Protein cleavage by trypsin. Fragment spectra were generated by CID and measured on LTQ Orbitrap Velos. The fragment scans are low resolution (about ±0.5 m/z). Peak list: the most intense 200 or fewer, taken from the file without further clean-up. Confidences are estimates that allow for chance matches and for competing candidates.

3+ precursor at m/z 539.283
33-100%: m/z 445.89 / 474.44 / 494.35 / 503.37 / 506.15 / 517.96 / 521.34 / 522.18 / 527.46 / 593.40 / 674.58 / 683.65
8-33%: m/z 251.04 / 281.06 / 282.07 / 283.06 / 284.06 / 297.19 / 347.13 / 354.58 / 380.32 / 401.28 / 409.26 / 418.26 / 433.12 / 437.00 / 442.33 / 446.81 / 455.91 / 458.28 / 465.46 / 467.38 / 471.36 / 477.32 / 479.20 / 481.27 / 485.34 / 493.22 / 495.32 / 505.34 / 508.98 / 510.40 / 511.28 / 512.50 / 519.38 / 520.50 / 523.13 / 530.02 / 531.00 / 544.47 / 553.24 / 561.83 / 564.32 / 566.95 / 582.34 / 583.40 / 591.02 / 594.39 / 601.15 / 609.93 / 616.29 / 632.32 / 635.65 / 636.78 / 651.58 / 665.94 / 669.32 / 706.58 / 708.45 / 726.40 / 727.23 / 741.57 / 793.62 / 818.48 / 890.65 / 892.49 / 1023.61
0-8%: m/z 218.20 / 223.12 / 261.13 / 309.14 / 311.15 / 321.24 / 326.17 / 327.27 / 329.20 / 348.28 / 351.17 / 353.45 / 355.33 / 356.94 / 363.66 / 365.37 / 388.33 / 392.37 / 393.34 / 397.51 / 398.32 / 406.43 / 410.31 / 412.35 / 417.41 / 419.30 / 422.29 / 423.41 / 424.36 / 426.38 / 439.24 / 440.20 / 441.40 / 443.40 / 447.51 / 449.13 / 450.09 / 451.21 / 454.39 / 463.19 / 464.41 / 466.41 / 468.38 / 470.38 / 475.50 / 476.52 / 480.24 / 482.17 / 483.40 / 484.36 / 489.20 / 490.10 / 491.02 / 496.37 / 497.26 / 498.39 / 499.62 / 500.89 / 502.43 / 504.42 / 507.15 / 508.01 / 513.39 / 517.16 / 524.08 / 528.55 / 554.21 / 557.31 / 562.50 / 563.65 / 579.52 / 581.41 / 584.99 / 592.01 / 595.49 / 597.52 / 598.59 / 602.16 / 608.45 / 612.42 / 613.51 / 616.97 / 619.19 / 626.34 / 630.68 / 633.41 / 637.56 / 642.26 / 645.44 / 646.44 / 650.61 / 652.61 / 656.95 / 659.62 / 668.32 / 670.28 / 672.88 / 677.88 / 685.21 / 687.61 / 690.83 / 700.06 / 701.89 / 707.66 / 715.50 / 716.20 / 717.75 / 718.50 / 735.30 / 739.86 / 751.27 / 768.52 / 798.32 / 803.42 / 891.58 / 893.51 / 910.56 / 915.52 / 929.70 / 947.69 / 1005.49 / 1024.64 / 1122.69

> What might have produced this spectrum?
YSFLASGPSLVFEAK
Confidence: 0.99

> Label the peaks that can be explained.
593.40 -> y5; 494.35 -> y4; 674.58 -> y13-H2O++; 445.89 -> y8++; 503.37 -> b10-H2O++; 517.96 -> y10++; 474.44 -> y9++; 683.65 -> y13++; 582.34 -> b5; 511.28 -> b4; 669.32 -> b6; 706.58 -> y6; 594.39 -> y5 13C; 251.04 -> b2; 726.40 -> b7; 561.83 -> b11++; 495.32 -> y4 13C; 1023.61 -> b10; 609.93 -> y12++; 892.49 -> b9-H2O; 455.91 -> b9++; 564.32 -> b5-H2O; 727.23 -> b7 13C; 635.65 -> b12++; 477.32 -> y4-NH3; 583.40 -> b5 13C; 347.13 -> y3; 670.28 -> b6 13C; 707.66 -> y6 13C; 910.56 -> b9; 1024.64 -> b10 13C; 218.20 -> y2; 893.51 -> b9-H2O 13C; 1122.69 -> b11

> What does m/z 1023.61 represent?
Identity of m/z 1023.61: b10 - the first 10 residues (YSFLASGPSL), charge 1+.

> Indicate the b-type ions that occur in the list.
b2, b4, b5, b6, b7, b9, b10, b11 and b12.